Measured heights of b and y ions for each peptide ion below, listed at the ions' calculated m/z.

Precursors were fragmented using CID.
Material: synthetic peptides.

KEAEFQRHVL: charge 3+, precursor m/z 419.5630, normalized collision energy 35
132.10	4.2 <y1>
165.09	0.1 <b3^2+>
231.17	12.2 <y2>
258.14	1.0 <b2>
262.67	0.6 <y4^2+>
303.15	0.4 <b5^2+>
326.70	1.4 <y5^2+>
329.18	0.4 <b3>
368.23	2.3 <y3>
400.23	0.6 <y6^2+>
445.23	1.5 <b7^2+>
458.22	3.6 <b4>
464.75	2.8 <y7^2+>
500.27	49.0 <y8^2+>
513.76	100.0 <b8^2+>
524.33	4.6 <y4>
564.79	83.5 <y9^2+>
605.29	1.2 <b5>
652.39	1.8 <y5>
733.35	0.3 <b6>
799.46	1.2 <y6>
889.45	0.3 <b7>
928.50	0.3 <y7>
999.54	0.1 <y8>
1026.51	0.1 <b8>

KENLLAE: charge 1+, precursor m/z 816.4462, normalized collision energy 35
258.14	4.8 <b2>
332.18	1.1 <y3>
372.19	3.6 <b3>
445.27	0.7 <y4>
485.27	13.6 <b4>
559.31	2.5 <y5>
598.36	77.1 <b5>
669.39	100.0 <b6>
688.35	3.5 <y6>

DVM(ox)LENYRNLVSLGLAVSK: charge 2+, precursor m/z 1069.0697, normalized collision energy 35
333.21	0.5 <y3>
362.14	0.5 <b3>
404.25	1.6 <y4>
475.22	0.4 <b4>
517.33	0.7 <y5>
574.36	3.1 <y6>
576.26	0.4 <b9^2+>
604.26	0.4 <b5>
632.80	0.3 <b10^2+>
682.34	0.5 <b11^2+>
687.44	1.8 <y7>
710.42	0.2 <y13^2+>
767.44	2.1 <y14^2+>
774.47	5.2 <y8>
782.40	0.4 <b13^2+>
810.91	2.9 <b14^2+>
867.45	0.8 <b15^2+>
873.54	1.5 <y9>
881.37	0.4 <b7>
888.50	1.2 <y16^2+>
952.50	0.7 <b17^2+>
962.02	2.0 <y17^2+>
986.62	1.1 <y10>
996.02	1.8 <b18^2+>
1011.56	7.1 <y18^2+>
1037.47	100.0 <b8>
1151.52	1.0 <b9>
1256.77	0.9 <y12>
1264.60	2.7 <b10>
1363.67	8.3 <b11>
1419.83	0.7 <y13>
1450.70	1.8 <b12>
1533.87	0.6 <y14>
1563.78	3.2 <b13>
1620.81	0.9 <b14>
1733.89	1.7 <b15>
1776.00	0.1 <y16>
1804.93	1.2 <b16>
1903.99	1.5 <b17>
1991.03	0.4 <b18>

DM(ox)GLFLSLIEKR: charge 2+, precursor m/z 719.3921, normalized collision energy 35
263.07	6.6 <b2>
303.21	26.5 <y2>
320.09	15.4 <b3>
373.23	0.6 <y6^2+>
429.77	0.9 <y7^2+>
432.26	12.8 <y3>
433.18	10.8 <b4>
503.31	5.6 <y8^2+>
545.34	16.8 <y4>
559.85	4.9 <y9^2+>
580.24	7.5 <b5>
588.36	23.0 <y10^2+>
632.34	1.9 <b11^2+>
658.42	15.5 <y5>
661.88	100.0 <y11^2+>
693.33	8.0 <b6>
745.46	51.8 <y6>
780.36	2.2 <b7>
858.54	42.9 <y7>
893.44	4.2 <b8>
1005.61	63.1 <y8>
1006.53	39.5 <b9>
1118.69	4.9 <y9>
1135.57	7.1 <b10>
1175.71	12.1 <y10>
1263.67	1.0 <b11>